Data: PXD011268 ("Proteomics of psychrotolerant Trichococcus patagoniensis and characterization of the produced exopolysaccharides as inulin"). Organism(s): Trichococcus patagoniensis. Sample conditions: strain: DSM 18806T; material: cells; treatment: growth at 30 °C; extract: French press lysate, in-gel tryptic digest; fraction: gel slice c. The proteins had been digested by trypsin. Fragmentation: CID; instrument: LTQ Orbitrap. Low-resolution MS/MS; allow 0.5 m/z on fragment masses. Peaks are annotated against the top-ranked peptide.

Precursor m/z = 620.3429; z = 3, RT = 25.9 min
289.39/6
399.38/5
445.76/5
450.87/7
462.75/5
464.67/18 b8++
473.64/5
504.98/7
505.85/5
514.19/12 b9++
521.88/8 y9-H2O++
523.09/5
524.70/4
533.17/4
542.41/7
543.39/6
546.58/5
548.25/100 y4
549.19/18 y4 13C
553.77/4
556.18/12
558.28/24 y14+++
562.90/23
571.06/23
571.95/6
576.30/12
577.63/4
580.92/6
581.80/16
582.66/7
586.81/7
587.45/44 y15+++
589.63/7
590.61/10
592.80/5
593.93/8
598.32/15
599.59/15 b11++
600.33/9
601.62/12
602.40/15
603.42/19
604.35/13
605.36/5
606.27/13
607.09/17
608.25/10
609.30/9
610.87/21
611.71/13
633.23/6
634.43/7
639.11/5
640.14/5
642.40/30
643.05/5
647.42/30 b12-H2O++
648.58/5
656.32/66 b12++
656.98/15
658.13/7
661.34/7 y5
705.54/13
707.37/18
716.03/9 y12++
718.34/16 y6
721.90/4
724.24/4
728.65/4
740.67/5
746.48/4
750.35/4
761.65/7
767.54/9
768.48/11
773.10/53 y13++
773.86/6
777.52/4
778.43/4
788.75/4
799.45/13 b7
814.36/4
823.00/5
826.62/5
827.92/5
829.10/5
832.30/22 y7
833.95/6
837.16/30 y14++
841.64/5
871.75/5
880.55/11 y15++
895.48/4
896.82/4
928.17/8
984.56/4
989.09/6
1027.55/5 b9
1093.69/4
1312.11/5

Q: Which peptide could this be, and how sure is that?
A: VSKNDRVEVNGLPIYR (confident)

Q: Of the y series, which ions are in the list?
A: y4, y5, y6, y7, y12, y13, y14 and y15.

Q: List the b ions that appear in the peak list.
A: b7, b8, b9, b11 and b12.

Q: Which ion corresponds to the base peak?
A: Assignment for m/z 548.25: y4, i.e. the last 4 residues (PIYR), charge 1+.

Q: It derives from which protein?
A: Pseudouridine synthase (C8U37_10762, A0A2T5ILJ4), residues 42 to 57.